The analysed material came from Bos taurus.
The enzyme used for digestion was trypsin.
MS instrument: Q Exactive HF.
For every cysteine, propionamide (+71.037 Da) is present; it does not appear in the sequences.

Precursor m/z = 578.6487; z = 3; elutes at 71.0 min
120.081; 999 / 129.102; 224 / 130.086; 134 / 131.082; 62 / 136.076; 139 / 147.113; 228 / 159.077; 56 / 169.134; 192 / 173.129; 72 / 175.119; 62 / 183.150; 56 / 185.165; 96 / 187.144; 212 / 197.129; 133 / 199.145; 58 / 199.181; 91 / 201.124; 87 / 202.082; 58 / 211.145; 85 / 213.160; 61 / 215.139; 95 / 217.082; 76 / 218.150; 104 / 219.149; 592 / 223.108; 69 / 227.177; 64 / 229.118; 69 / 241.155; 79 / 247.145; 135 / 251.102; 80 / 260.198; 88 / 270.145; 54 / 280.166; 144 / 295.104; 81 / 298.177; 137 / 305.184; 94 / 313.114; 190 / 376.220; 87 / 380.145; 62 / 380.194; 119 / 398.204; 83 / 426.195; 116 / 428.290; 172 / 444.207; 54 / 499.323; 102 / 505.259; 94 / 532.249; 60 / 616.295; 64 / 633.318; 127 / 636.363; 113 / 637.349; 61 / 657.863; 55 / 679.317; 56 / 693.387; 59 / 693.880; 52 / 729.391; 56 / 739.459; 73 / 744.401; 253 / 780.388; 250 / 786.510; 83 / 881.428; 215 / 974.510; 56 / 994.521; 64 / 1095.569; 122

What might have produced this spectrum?
FVTDIDEQGKDLLLK (99%)

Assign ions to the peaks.
120.081 (imm(F)) | 129.102 (y(1)-H2O) | 130.086 (y(1)-NH3) | 147.113 (y(1)) | 187.144 (y(3)(2+)) | 219.149 (a(2)) | 247.145 (b(2)) | 260.198 (y(2)) | 636.363 (y(11)(2+)) | 693.880 (y(12)(2+)) | 744.401 (y(13)(2+)) | 786.510 (y(7))
Apparently also in the isolation window: EGGSIPVTLTFQEATGK [z=3] - 305.184 (y(3)) | 376.220 (y(4)) | 444.207 (b(5)) | 505.259 (y(5)) | 633.318 (y(6)) | 780.388 (y(7)) | 994.521 (y(9)) | 1095.569 (y(10))